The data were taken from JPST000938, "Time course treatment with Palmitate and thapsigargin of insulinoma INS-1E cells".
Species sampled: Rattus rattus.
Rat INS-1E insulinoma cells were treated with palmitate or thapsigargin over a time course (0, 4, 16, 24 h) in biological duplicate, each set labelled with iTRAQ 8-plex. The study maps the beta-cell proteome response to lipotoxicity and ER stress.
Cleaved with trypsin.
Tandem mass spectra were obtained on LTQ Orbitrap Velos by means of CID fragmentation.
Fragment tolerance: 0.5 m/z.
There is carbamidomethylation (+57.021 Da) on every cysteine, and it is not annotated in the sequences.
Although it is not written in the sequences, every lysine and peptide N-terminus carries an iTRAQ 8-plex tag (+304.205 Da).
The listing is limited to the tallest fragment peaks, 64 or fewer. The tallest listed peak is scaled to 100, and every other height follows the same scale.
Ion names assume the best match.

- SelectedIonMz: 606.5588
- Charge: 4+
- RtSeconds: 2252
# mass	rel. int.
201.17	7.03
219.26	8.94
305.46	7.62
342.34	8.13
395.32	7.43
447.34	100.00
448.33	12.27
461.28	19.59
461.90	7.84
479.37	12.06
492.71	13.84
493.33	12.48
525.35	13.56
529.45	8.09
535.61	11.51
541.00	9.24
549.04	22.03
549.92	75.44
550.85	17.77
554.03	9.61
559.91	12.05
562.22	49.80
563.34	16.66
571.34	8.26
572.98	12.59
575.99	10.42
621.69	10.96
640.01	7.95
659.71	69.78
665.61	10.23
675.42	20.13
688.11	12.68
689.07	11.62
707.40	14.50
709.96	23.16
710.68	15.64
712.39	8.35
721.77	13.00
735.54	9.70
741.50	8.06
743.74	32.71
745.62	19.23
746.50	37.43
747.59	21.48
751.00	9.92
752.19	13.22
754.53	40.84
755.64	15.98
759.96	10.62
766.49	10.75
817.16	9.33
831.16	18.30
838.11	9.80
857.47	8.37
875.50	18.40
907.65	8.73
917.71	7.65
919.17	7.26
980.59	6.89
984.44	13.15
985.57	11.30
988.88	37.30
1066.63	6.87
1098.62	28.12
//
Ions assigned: 447.34: y4; 562.22: y5 +D; 675.42: y6 +L; 746.50: y7 +A; 875.50: y8 +E; 572.98: y10^2 +RL; 688.11: y12^2 +TE; 752.19: y13^2 +Q; 640.01: y16^3 +REE; 461.28: b4^2; 525.35: b5^2 +Q; 575.99: b6^2 +T; 988.88: b13^2; 659.71: b13^3; 857.47: y8-H2O; 479.37: a1; 448.33: y4 13C; 563.34: y5 13C; 747.59: y7 13C
Proposed peptide: W(+15.99)REEQTERLEALDANSR (70%)